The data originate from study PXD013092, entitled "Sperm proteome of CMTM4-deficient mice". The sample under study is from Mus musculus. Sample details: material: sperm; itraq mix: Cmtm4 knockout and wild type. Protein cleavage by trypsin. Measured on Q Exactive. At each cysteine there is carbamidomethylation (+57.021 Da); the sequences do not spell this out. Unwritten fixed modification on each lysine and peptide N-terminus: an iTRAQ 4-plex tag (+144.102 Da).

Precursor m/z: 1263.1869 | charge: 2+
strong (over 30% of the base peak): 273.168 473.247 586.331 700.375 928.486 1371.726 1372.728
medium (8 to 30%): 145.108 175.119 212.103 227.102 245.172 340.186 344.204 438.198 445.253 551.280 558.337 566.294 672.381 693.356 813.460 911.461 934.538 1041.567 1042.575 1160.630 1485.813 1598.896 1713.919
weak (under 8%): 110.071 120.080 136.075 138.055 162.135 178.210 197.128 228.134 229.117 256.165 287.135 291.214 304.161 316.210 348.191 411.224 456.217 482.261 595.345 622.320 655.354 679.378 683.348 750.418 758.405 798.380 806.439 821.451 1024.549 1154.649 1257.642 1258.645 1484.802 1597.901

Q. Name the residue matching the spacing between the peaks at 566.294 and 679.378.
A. A difference of 113.084 is observed; it matches leucine or isoleucine (L/I), residue mass 113.084.

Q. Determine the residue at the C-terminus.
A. Residue: arginine (R).

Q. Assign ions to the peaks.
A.
136.075	Y immonium
145.108	cleaved tag
175.119	y1
212.103	int(PN)
227.102	int(PE)
228.134	int(LN)
229.117	int(ID)
245.172	a1
256.165	int(LAA)
273.168	b1
287.135	y2-NH3
304.161	y2
316.210	a2
340.186	int(PEL)
344.204	b2
348.191	int(ALY)
411.224	int(PELA)
438.198	int(PNPE)
445.253	a3
456.217	b3-NH3
473.247	b3
482.261	int(PELAA)
551.280	int(PNPEL)
558.337	a4
566.294	y4
586.331	b4
595.345	int(PELAAL)
622.320	int(PNPELA)
672.381	a5
679.378	y5
683.348	b5-NH3
700.375	b5
750.418	y6
813.460	b6
821.451	y7
911.461	b7-NH3
928.486	b7
934.538	y8
1024.549	b8-NH3
1041.567	b8
1042.575	b8 M+1
1154.649	b9
1160.630	y10
1257.642	y11-NH3
1258.645	y11-NH3 M+1
1371.726	y12
1372.728	y12 M+1
1484.802	y13
1597.901	y14

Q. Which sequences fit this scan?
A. QAELNIDILPNPELAALYVER
Conf.: near certain